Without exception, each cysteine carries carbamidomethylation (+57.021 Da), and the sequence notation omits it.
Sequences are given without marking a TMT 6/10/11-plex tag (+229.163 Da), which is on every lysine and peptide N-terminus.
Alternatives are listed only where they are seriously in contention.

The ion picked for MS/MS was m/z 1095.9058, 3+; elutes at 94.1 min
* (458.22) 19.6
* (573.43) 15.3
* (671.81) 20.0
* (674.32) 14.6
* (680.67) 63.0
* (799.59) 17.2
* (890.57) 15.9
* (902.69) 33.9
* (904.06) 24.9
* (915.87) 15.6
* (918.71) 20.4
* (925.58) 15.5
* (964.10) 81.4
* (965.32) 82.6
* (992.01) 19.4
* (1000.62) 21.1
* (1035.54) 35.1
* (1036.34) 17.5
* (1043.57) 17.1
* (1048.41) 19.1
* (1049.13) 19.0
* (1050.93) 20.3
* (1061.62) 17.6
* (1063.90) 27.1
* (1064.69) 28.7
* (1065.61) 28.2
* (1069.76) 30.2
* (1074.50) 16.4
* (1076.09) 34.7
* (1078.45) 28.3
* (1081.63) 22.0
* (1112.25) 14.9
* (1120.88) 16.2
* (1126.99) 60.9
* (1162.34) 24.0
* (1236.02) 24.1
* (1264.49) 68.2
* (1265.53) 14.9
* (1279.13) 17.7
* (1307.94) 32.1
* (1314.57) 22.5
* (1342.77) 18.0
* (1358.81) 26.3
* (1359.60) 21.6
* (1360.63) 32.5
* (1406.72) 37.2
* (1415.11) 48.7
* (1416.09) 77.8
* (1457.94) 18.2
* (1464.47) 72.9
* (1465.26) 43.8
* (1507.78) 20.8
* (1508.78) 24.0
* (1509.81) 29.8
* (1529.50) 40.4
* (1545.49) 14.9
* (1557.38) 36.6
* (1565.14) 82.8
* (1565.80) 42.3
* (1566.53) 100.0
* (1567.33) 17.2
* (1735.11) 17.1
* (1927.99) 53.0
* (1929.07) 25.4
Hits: {"EVNTSGFAPARPPPQPGSTTFWAWSVLR": 0.90}
Monoisotopic mass: 3284.6934 Da | Mass error: +0.7 ppm | Share of listed intensity explained: 24% | Bonds covered: 8 of 27 | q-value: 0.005 | From protein: Immunoglobulin delta heavy chain (P0DOX3) | Residues: 443-470 | Neutral mass: 3284.696 Da
Fragment annotation: [(964.10, "y17++"), (1464.47, "y27++"), (680.67, "b11++"), (1415.11, "y26++"), (1406.72, "b24++"), (1035.54, "b8"), (1064.69, "y8"), (1508.78, "y13 M+1"), (1507.78, "y13"), (458.22, "b2"), (1342.77, "b11-NH3"), (1036.34, "b8 M+1"), (915.87, "y16++")]

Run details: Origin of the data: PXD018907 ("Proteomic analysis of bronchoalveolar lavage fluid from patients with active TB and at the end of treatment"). Organism(s): Homo sapiens. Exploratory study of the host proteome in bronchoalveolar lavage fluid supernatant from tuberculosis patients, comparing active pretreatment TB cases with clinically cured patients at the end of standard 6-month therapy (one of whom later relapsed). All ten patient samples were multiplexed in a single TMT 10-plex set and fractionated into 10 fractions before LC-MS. Conditions of this sample: material: bronchoalveolar lavage fluid supernatant; mixed groups: active TB pretreatment and end of treatment in one TMT set; extract: albumin and IgG depleted, C18 StageTip fractionated peptides; fraction: fraction 9. The peptides come from proteins digested with trypsin. The peptide ions were fragmented by CID; the mass spectrometer was Orbitrap Fusion Lumos. MS2 resolution: low (0.5 m/z tolerance).